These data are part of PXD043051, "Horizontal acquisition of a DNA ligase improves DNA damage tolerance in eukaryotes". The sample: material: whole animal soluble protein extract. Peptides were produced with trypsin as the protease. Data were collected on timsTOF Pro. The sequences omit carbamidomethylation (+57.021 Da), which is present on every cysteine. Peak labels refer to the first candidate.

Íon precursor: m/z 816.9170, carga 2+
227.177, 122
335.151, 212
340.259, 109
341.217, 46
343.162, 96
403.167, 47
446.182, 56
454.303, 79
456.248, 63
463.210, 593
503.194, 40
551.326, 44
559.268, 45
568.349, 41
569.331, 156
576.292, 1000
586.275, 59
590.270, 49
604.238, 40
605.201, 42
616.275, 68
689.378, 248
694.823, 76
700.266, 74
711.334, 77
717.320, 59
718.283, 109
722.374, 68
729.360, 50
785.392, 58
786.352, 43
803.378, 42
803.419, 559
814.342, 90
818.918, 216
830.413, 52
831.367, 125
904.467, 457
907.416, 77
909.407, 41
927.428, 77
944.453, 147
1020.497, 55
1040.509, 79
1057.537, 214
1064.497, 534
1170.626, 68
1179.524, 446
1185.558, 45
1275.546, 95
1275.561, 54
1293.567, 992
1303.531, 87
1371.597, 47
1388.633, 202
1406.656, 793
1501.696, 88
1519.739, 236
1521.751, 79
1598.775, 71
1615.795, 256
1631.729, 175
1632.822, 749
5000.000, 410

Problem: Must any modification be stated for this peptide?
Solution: No, there is none to report.

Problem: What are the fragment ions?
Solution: 227.177 b_2, 335.151 y_2, 340.259 b_3, 341.217 int. LIN, 343.162 int. IND, 446.182 y_3-NH3, 454.303 b_4, 456.248 int. LIND, 463.210 y_3, 503.194 int. INDC, 551.326 b_5-H2O, 559.268 y_4-NH3, 569.331 b_5, 576.292 y_4, 590.270 y_9^2, 689.378 y_5, 694.823 y_11-H2O^2, 729.360 b_6, 803.419 y_6, 830.413 b_7, 904.467 y_7, 927.428 b_8-NH3, 944.453 b_8, 1040.509 b_9-NH3, 1057.537 b_9, 1064.497 y_8, 1170.626 b_10, 1179.524 y_9, 1275.561 y_10-H2O, 1293.567 y_10, 1388.633 y_11-H2O, 1406.656 y_11, 1519.739 y_12, 1632.822 parent

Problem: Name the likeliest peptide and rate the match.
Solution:
  ILINDCTNILQCR: 99%

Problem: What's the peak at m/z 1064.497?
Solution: The ion y_8 gives the peak at m/z 1064.497; it corresponds to the last 8 residues (CTNILQCR), charge 1+.

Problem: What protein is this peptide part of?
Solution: AAA+ ATPase domain-containing protein (BJG266_LOCUS14079, A0A814E9G4, Adineta steineri), residues 848 to 860 (not unique: other genes encoding it, 4).